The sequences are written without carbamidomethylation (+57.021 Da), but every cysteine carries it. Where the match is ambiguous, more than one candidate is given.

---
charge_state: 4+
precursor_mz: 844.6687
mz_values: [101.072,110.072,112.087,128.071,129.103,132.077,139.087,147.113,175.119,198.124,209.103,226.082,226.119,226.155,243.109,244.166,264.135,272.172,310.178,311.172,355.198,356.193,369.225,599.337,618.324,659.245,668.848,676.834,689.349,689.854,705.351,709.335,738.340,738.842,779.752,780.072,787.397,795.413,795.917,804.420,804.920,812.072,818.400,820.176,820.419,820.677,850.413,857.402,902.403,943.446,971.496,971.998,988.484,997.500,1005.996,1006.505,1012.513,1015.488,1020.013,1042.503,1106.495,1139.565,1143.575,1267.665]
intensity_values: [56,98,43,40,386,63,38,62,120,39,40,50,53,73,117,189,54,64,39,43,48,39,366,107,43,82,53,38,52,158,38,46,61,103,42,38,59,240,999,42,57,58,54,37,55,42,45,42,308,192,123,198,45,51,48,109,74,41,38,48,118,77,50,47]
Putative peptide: unassigned

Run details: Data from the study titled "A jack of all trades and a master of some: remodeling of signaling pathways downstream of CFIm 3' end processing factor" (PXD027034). This one is from Homo sapiens. Sample details: material: cultured cells (cell line). The instrument used was Q Exactive HF.